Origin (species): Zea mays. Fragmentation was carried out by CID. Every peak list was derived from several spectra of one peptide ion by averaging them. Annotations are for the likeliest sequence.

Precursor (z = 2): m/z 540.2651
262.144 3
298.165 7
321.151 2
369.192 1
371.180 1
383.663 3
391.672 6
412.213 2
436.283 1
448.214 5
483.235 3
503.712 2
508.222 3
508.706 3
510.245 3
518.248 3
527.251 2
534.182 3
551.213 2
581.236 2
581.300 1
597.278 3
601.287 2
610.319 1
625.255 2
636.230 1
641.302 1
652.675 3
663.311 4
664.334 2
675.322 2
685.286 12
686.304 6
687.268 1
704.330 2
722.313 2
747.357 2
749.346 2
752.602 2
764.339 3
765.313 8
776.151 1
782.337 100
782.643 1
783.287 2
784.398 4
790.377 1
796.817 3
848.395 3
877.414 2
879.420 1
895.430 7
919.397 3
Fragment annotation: 369.19 -> y3, 483.24 -> y4, 685.29 -> y6, 782.34 -> y7, 391.67 -> y7^2, 895.43 -> y8, 448.21 -> y8^2, 298.17 -> b3, 597.28 -> b6, 581.24 -> y5-NH3, 764.34 -> y7-H2O, 765.31 -> y7-NH3, 877.41 -> y8-H2O, 510.25 -> internal-PIPSD, 551.21 -> internal-PSDNH
Possible sequences:
  SPIPSDNHGR, near certain
Mods: none | Explained intensity: 67%